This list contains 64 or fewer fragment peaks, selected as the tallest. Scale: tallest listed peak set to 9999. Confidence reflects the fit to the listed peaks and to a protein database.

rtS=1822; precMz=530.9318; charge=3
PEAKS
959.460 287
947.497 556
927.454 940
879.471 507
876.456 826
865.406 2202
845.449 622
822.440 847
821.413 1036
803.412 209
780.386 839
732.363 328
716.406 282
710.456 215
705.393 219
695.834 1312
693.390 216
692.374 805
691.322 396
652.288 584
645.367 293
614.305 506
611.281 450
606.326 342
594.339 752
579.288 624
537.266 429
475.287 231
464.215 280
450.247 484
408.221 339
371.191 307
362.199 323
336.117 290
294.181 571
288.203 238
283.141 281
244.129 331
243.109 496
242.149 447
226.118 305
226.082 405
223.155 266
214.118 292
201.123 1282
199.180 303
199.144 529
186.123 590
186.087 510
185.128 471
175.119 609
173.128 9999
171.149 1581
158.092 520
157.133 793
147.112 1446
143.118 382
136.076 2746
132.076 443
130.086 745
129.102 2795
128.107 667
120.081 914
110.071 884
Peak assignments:
mz,ion
147.112,y1
294.181,y2
408.221,y3
537.266,y4
652.288,y5
780.386,y6
927.454,y7
614.305,y10(2+)
695.834,y11(2+)
201.123,b2
129.102,y1-H2O
130.086,y1-NH3
173.128,a2
244.129,int(DK)
336.117,int(YGD)
464.215,int(YGDK)
120.081,imm(F)
136.076,imm(Y)
Peptide call: SIYGDKFKDENFK
Confidence in the match: very strong, 99%
Modifications: none; Molecular formula: C73H107N17O23; Intensity explained: 52%; Bonds covered: 9 of 12; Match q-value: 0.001; Observed mass: 1589.774 Da; Order not fixed by the main ion series: S1-I2, G4-K6

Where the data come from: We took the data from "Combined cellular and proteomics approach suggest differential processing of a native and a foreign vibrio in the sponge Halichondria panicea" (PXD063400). Experimental condition: organism: Halichondria panicea; material: dissociated sponge cells. Digestion was done with trypsin. Fragmentation was carried out by HCD, with Q Exactive Plus as the instrument.